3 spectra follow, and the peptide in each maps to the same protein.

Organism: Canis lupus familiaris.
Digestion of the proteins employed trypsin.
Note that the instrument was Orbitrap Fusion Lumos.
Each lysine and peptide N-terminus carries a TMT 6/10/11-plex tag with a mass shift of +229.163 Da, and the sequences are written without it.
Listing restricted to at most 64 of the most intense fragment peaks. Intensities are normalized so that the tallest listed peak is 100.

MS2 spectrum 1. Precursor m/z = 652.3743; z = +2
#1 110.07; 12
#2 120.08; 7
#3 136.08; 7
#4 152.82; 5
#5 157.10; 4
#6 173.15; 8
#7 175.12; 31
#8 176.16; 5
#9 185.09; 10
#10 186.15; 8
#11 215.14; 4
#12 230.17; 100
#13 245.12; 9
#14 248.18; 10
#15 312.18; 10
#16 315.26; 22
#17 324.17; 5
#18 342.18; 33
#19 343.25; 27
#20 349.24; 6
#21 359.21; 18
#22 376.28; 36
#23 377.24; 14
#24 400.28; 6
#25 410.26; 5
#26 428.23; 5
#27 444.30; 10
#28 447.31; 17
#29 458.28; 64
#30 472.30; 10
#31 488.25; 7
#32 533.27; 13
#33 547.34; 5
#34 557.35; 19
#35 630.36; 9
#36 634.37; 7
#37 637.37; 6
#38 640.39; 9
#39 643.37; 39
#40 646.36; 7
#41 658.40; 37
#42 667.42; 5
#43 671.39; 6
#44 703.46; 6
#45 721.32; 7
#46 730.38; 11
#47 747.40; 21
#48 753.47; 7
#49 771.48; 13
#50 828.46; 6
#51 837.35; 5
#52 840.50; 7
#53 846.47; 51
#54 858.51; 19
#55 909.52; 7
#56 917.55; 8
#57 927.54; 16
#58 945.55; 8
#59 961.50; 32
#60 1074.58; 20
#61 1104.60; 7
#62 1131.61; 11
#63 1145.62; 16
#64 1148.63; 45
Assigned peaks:
int. SP-CO 157.10
y1 175.12
int. SP 185.09
int. TI 215.14
cleaved tag 230.17
y2-NH3 245.12
a1 315.26
y3-NH3 342.18
b1 343.25
y4-H2O 428.23
b2 458.28
y5 533.27
b3 557.35
b4-H2O 640.39
prec-H2O^2 643.37
y6 646.36
b4 658.40
y7-NH3 730.38
y7 747.40
b5-H2O 753.47
b5 771.48
y8-H2O 828.46
b6-H2O 840.50
y8 846.47
b6 858.51
a7 917.55
b7-H2O 927.54
b7 945.55
y9 961.50
Shortlist:
1. LDVTISSPSR, probability 99%

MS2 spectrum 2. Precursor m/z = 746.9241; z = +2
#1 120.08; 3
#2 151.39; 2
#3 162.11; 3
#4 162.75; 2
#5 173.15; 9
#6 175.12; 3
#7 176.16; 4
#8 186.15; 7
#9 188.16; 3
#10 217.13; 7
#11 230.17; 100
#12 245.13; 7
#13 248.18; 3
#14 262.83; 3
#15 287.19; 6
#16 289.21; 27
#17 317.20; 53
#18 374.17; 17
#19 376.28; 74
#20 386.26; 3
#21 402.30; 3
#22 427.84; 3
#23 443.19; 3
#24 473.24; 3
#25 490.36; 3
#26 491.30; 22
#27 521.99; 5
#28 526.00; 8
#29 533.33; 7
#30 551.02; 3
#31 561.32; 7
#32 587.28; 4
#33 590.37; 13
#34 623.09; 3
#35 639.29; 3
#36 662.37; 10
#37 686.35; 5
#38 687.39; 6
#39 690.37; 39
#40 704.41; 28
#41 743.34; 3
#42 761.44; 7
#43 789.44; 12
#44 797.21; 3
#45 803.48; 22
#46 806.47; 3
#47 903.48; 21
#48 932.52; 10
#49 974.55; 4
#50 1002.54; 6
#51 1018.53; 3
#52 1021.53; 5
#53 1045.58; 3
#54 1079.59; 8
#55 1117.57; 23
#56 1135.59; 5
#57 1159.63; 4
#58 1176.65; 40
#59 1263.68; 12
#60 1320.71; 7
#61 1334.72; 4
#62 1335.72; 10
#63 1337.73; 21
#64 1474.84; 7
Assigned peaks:
F immonium 120.08
int. PF-CO 217.13
cleaved tag 230.17
int. PF 245.13
a1 289.21
b1 317.20
int. PFE 374.17
y1 376.28
a2 386.26
int. PFEV 473.24
y2 491.30
a3 533.33
b3 561.32
int. PFEVN 587.28
y3 590.37
a4 662.37
int. PFEVNV 686.35
y4-NH3 687.39
b4 690.37
y4 704.41
a5 761.44
b5 789.44
y5 803.48
b6 903.48
y6 932.52
a7 974.55
b7 1002.54
y7 1079.59
b8 1117.57
y8 1176.65
Shortlist:
1. SPFEVNVDK, probability 99%

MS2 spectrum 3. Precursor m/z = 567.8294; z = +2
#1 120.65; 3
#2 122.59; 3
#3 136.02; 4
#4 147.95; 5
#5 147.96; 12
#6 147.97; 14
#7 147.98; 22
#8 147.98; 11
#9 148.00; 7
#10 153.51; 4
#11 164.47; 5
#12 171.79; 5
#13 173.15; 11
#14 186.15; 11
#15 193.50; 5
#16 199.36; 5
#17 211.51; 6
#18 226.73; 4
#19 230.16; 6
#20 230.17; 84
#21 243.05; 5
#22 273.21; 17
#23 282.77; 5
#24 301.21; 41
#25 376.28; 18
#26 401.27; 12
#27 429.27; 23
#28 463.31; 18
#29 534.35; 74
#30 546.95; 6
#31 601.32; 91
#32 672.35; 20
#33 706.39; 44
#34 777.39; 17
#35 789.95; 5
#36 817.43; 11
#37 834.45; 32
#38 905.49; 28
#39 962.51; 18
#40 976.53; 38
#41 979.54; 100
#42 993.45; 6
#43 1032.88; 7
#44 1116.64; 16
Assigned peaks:
cleaved tag 230.17
a1 273.21
b1 301.21
y1 376.28
a2 401.27
b2 429.27
y2 463.31
y3 534.35
b4 601.32
b5 672.35
y5 706.39
y6-NH3 817.43
y6 834.45
Shortlist:
1. AQGDASK, probability 98%

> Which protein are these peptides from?
Filamin B (FLNB, A0A8C0PEU4).